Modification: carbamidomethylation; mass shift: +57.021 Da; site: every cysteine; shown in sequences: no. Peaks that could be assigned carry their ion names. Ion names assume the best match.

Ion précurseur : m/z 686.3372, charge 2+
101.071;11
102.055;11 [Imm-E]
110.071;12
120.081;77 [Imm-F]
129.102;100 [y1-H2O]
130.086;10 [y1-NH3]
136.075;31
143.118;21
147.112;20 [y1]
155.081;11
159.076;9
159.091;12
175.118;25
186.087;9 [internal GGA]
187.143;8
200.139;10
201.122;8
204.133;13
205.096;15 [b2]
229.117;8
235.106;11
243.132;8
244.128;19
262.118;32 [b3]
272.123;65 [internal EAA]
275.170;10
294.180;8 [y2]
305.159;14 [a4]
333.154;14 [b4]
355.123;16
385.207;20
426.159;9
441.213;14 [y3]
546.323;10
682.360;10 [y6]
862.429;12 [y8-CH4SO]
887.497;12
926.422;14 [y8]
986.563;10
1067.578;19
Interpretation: FGGALDEAAVM[+15.9949]FK - very high, 99%
Chemical formula: C62H94N14O19S
Calculated monoisotopic mass: 1370.6540 Da
Precursor mass error: +4.2 ppm
Explained intensity: 57%
From protein: ATP-citrate synthase (PTTT1_LOCUS11645, A0A8J9S2J9)
Position in protein: 921-933
Taxon: Phaeodactylum tricornutum

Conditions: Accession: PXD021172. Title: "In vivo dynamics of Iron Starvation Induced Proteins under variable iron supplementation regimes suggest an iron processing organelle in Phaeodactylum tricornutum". Sample origin: Phaeodactylum tricornutum. Experimental condition: material: cells. Digestion was done with trypsin. Note that the instrument was Q Exactive Plus.